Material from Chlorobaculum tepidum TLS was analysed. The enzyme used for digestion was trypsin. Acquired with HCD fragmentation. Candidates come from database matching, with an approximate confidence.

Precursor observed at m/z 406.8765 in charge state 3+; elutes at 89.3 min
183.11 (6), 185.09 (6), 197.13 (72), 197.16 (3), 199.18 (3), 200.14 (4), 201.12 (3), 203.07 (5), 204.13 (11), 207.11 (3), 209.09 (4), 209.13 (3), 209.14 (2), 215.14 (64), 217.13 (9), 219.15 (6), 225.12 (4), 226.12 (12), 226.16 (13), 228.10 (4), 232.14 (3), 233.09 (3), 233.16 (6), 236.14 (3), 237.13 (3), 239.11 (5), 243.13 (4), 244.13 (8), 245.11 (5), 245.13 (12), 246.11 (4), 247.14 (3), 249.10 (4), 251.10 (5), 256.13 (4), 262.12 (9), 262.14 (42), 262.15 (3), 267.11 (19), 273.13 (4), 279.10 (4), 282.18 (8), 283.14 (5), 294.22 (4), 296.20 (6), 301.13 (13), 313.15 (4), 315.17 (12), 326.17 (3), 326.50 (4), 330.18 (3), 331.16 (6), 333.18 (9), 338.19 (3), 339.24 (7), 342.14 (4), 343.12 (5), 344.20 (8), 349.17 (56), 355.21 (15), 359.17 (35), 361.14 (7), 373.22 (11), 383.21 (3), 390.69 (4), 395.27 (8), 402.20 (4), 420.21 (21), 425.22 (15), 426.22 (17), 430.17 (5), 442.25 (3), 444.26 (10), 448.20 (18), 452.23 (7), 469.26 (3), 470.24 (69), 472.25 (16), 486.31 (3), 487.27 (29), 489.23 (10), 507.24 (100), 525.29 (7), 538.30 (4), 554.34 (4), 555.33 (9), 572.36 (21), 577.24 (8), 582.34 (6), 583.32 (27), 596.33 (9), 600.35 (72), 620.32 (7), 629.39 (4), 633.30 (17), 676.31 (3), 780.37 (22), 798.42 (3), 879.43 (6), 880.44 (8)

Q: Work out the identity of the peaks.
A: 204.13 -> y2, 333.18 -> y3, 470.24 -> y4, 633.30 -> y5, 780.37 -> y6, 390.69 -> y6++, 879.43 -> y7, 326.17 -> y8+++, 243.13 -> b2, 315.17 -> y3-H2O, 452.23 -> y4-H2O, 225.12 -> b2-H2O, 215.14 -> a2, 326.50 -> y8+++ 13C

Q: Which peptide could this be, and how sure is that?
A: EIPVFYHEGK (confidence 0.99)